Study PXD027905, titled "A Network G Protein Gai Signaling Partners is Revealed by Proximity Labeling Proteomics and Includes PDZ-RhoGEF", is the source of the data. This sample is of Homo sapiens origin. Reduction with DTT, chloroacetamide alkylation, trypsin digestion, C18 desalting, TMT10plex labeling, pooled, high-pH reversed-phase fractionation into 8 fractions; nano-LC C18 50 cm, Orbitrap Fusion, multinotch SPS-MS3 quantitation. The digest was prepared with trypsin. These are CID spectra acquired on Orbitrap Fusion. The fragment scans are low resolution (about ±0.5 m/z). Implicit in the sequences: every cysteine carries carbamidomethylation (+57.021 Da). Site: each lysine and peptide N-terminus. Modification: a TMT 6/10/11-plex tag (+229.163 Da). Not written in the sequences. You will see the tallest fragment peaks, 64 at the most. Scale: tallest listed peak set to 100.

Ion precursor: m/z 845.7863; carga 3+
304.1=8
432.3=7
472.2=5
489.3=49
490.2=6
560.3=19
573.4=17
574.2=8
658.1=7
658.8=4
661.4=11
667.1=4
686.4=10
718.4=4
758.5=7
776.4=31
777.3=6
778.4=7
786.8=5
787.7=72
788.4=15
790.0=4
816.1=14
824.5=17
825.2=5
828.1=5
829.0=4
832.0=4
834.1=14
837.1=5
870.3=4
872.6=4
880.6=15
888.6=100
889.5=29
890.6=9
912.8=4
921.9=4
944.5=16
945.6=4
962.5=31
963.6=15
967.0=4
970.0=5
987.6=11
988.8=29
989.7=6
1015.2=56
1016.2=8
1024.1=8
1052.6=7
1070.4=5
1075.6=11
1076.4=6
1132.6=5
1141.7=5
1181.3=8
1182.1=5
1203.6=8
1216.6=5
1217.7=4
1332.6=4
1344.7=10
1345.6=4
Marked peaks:
304.1: y2
432.3: y3
489.3: y4
560.3: y5
661.4: y6
776.4: y7
962.5: y8
1075.6: y9
1203.6: y10
658.8: y11++
824.5: y14++
718.4: b4
888.6: b6
1132.6: b8
667.1: b10++
787.7: b12++
880.6: b13++
988.8: b15++
1024.1: b16++
1052.6: b17++
1181.3: b19++
944.5: y8-H2O
658.1: b10-H2O++
1015.2: b16-H2O++ or y18++
490.2: y4 iso1
777.3: y7 iso1
889.5: b6 iso1
945.6: y8-H2O iso1
963.6: y8 iso1
1076.4: y9 iso1
Rank 1: FEVLGIPFSLQLWDTAGQER
ID confidence: near certain
Elemental formula: C115[13C]4H180N27[15N]O33
Calculated mass: 2534.3372 Da
Precursor mass error: -0.1 ppm
Matched intensity: 73%
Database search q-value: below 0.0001
Protein match: Ras-related protein Rab-34 (RAB34, Q9BZG1)
Position in protein: 94-113
Taxon: Homo sapiens
Precursor neutral mass: 2534.337 Da